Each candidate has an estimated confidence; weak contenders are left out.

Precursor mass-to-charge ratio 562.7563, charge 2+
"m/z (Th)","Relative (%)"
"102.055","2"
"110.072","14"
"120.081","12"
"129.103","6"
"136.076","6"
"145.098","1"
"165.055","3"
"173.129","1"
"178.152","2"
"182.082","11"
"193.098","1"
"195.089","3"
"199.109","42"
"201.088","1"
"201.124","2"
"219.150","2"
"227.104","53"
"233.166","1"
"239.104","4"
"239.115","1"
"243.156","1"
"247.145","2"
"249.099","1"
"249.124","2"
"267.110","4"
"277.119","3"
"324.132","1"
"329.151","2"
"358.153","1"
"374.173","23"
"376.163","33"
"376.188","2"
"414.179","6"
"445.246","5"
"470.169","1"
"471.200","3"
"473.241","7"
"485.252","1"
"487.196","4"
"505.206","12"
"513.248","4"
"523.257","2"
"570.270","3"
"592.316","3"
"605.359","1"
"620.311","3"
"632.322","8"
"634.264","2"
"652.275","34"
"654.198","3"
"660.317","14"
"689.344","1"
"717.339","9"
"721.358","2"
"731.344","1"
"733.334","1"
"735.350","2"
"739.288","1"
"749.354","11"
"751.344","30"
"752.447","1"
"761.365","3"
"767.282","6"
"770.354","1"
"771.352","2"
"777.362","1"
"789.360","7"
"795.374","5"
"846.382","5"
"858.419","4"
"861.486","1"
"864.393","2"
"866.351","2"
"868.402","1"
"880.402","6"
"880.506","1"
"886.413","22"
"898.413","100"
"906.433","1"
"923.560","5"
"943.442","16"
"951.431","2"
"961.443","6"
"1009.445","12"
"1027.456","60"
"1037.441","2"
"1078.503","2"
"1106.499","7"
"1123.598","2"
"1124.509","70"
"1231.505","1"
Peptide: PEFVFEHGY [0.99]
Modifications: none
Monoisotopic mass: 1123.4975 Da
Error: +0.5 ppm
Matched intensity: 83%
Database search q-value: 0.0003
From protein: Zinc finger protein 64 (ZFP64, Q9NTW7)
Residues: 99-107
Precursor neutral mass: 1123.498 Da
Order not fixed by the main ion series: none
Fragment ions: 102.055: imm(E) | 110.072: imm(H) | 120.081: imm(F) | 136.076: imm(Y) | 182.082: y1 | 195.089: int HG | 199.109: a2 | 219.150: int FV-CO | 227.104: b2 | 239.104: y2 | 239.115: int EH-CO | 247.145: int FV | 249.099: int EH-H2O | 249.124: int EF-CO | 267.110: int EH | 277.119: int EF | 324.132: int EHG | 358.153: y3-H2O | 374.173: b3 | 376.163: y3 | 376.188: int EFV | 414.179: int FEH | 445.246: a4 | 471.200: int FEHG | 473.241: b4 | 487.196: y4-H2O | 505.206: y4 | 513.248: int VFEH | 523.257: int EFVF | 592.316: a5 | 620.311: b5 | 634.264: y5-H2O | 652.275: y5 | 721.358: a6 | 731.344: b6-H2O | 733.334: y6-H2O | 749.354: b6 | 751.344: y6 | 858.419: a7 | 868.402: b7-H2O | 880.402: y7-H2O | 886.413: b7 | 898.413: y7 | 943.442: b8 | 1009.445: y8-H2O | 1027.456: y8 | 1124.509: p

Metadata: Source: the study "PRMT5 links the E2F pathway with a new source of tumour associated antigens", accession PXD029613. Taxonomy: Homo sapiens. The sample: strain: HCT116; material: colon cancer cells. Enzyme: none (no digestion step). Tandem mass spectra were obtained on Orbitrap Fusion Lumos.